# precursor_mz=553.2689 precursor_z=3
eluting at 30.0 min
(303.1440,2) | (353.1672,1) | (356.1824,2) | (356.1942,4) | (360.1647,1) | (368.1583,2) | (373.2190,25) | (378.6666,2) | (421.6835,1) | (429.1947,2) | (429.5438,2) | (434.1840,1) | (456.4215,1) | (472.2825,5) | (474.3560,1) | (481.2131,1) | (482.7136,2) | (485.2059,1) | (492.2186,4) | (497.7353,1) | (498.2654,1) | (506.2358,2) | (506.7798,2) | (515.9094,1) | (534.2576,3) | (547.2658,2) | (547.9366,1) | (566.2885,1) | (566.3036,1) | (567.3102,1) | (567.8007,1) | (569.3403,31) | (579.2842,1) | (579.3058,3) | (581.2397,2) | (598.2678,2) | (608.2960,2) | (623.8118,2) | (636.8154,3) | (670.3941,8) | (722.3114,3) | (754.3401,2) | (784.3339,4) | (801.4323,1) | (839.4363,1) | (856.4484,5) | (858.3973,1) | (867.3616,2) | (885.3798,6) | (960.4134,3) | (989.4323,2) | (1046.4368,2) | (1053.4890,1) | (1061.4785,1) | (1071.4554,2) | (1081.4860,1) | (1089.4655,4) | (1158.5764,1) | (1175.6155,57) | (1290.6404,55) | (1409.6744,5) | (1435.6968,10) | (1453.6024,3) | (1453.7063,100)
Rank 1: GFYDYRGETPVPTR
ID confidence: confident, 99%
PTMs: none; Monoisotopic mass: 1656.7896 Da; Precursor mass error: -2.9 ppm; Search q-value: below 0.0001; From protein: 3-hydroxybutyryl-CoA dehydrogenase (CCNA_00752, A0A0H3C7Q1)
Matched peaks: 1453.7063 -> y12, 1175.6155 -> y10, 1290.6404 -> y11, 569.3403 -> y5, 373.2190 -> y3, 1435.6968 -> y12-H2O, 670.3941 -> y6, 856.4484 -> y8, 472.2825 -> y4, 492.2186 -> int. DYRG, 784.3339 -> b6-H2O, 1089.4655 -> b9, 356.1942 -> y3-NH3, 636.8154 -> y11-H2O++, 579.3058 -> y10-H2O++, 506.2358 -> int. YRGE, 368.1583 -> b3, 1071.4554 -> b9-H2O, 506.7798 -> y9++, 547.2658 -> precursor-H2O+++, 498.2654 -> y9-NH3++

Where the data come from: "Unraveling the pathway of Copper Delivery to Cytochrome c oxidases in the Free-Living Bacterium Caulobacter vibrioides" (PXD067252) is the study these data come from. Biological source: Caulobacter vibrioides NA1000. The digesting enzyme was trypsin. Measured on timsTOF Pro.